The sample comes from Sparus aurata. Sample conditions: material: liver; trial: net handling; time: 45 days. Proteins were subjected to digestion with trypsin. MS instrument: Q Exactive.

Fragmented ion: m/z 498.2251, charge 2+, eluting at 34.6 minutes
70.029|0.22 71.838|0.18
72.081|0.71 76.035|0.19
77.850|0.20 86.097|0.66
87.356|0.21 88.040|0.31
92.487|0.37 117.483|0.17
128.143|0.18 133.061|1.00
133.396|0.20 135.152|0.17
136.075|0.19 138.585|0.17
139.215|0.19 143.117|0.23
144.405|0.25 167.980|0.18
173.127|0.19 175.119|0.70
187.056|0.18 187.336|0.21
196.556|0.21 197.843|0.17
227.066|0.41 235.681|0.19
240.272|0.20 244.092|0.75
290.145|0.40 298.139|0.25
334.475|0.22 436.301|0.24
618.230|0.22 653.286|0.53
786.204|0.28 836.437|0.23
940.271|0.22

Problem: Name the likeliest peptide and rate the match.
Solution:
1. DQVSFEDR - 95%

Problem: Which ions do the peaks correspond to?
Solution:
y1	175.119
y2	290.145
y5	653.286
b2	244.092
b2-NH3	227.066
a1	88.040
V immonium	72.081

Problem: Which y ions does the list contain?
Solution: y1, y2 and y5.

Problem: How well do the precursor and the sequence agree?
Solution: m/z (calc) = 498.2251; error = +0.1 ppm.

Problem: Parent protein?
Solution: Cytochrome P450, family 2, subfamily X, polypeptide 9 (LOC115586055, A0A671VMC7), residues 388 to 395.